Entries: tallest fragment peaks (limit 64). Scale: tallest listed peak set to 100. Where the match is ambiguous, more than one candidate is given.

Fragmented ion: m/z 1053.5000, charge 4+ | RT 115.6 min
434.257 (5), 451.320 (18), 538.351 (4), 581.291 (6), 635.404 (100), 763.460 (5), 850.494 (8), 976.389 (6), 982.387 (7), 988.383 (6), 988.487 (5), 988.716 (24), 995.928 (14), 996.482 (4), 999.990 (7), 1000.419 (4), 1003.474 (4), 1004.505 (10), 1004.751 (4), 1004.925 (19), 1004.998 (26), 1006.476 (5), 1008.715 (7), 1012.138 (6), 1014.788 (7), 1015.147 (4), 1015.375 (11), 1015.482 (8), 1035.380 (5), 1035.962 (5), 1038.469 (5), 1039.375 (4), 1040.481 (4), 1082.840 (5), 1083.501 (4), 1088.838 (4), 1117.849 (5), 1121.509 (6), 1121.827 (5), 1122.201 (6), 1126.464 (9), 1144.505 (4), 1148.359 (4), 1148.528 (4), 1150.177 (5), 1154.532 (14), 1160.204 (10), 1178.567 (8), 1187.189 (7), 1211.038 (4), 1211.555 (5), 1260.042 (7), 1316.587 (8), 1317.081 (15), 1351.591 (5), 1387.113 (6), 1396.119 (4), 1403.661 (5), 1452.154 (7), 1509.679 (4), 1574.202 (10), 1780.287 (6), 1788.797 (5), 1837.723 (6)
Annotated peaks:
ion	m/z
y1+ +K(tmtpro)	451.32
y2+ +S	538.35
y3+ +P	635.40
y4+ +Q	763.46
y5+ +S	850.49
b1+ +(tmtpro)-E	434.26
b2+ +M(ox)	581.29
b8+	1178.57
b13+	1837.72
b16++ +EER	1126.46
b19++ +PAV	1260.04
b20++ +L	1316.59
b23++ +SAL	1452.15
b24++ +D	1509.68
b29++	1788.80
b19-H3PO4++	1211.04
b21-NH3++	1351.59
b22-NH3++	1387.11
b29-NH3++	1780.29
b20++ isotope	1317.08
Peptide candidates:
- (tmtpro)-EM(ox)PGSNIES(ph)S(ph)PEVEERPAVLSALDQSQSQPSK(tmtpro) - 70%
- (tmtpro)-EM(ox)PGS(ph)NIESS(ph)PEVEERPAVLSALDQSQSQPSK(tmtpro) - 15%
Precursor neutral mass: 4209.971 Da

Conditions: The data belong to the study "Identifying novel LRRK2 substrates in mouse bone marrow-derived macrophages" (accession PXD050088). Sample origin: Mus musculus. Sample details: material: bone marrow-derived macrophages. Digestion protease: trypsin. The fragmentation method was CID, and the measurements were made on Orbitrap Eclipse.